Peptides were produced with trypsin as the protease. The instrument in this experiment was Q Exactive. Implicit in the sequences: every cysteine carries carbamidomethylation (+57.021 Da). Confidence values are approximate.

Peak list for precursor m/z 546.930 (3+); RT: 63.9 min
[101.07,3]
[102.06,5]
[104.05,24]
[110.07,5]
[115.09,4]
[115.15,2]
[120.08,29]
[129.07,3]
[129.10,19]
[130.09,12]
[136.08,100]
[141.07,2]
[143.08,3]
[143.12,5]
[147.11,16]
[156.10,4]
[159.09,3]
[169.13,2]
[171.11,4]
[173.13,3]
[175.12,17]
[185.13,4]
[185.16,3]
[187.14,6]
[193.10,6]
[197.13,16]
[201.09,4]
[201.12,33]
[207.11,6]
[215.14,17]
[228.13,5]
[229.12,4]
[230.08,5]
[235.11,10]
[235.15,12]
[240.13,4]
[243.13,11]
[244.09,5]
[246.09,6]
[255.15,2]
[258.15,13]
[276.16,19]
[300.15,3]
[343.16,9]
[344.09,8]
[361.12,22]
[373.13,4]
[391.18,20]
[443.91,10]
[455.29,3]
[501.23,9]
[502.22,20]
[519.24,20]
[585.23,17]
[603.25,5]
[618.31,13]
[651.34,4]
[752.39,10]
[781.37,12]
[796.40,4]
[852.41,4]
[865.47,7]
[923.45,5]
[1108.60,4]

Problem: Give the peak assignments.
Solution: 136.08 [imm Y], 201.12 [internal DI-CO], 104.05 [imm M], 361.12 [internal MND], 391.18 [y3], 519.24 [y4], 502.22 [y4-NH3], 129.10 [y1-H2O], 276.16 [y2], 585.23 [b5-H2O], 215.14 [a2], 147.11 [y1], 258.15 [y2-H2O], 618.31 [y5], 130.09 [y1-NH3], 781.37 [y6], 243.13 [b2], 235.11 [internal AY], 501.23 [y4-H2O], 343.16 [internal NDI], 246.09 [internal MN], 207.11 [internal AY-CO], 228.13 [internal VQ], 923.45 [y8], 102.06 [a1], 230.08 [internal ND], 603.25 [b5], 244.09 [internal QD], 373.13 [internal QDE], 185.13 [internal IA], 852.41 [y7], 229.12 [internal DI], 115.09 [internal AA-CO], 143.08 [internal AA], 300.15 [internal DIA], 101.07 [imm Q]

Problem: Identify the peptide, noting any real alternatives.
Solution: ELMNDIAAYVQDEK
Confidence in the match: very high
Competing matches: none found

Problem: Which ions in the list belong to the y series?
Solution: y1, y2, y3, y4, y5, y6, y7 and y8.

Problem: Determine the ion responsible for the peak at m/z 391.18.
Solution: m/z 391.18 represents y3, namely the last 3 residues (DEK), charge 1+.

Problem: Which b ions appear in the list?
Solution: b2 and b5.

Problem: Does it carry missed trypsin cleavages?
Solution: Zero missed sites.